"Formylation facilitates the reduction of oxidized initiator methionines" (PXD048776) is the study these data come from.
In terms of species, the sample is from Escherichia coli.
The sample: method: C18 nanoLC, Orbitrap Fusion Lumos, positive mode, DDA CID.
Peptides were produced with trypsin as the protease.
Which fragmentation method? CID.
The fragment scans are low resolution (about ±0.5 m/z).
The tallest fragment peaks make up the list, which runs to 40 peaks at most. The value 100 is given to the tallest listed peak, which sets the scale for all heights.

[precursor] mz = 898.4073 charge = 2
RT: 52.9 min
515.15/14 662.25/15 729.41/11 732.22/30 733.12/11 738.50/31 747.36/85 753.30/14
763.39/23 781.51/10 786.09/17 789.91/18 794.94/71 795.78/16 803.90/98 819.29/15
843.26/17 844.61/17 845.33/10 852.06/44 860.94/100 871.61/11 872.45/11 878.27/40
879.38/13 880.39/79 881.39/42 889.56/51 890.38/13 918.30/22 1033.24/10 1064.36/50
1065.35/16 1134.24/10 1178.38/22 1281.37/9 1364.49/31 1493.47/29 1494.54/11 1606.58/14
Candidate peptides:
1. SASLRFTDGENGEEING, near certain, 99%
Mods: none
Chemical formula: C73H114N22O31
Monoisotopic mass: 1794.8020 Da
Error: -1.1 ppm
Matched intensity: 64%
Backbone bonds with an ion: 11 of 16
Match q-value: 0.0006
Protein: Peptide methionine sulfoxide reductase MsrB (msrB, P0A748)
Residues: 121-137
Measured neutral mass: 1794.800 Da
Order taken from the database: S1-A2, S3-R5, G9-E10, G12-E13
Marked peaks: 515.15 = b5+ | 662.25 = b6+ | 732.22 = y7+ | 733.12 = y7+ iso1 | 747.36 = b14++ | 763.39 = b7+ | 803.90 = b15++ | 819.29 = y15++ | 843.26 = y8-H2O+ | 860.94 = b16++ | 878.27 = b8+ | 879.38 = b8+ iso1 | 889.56 = precursor-H2O++ | 918.30 = y9+ | 1033.24 = y10+ | 1064.36 = b10+ | 1065.35 = b10+ iso1 | 1134.24 = y11+ | 1178.38 = b11+ | 1281.37 = y12+ | 1364.49 = b13+ | 1493.47 = b14+ | 1494.54 = b14+ iso1 | 1606.58 = b15+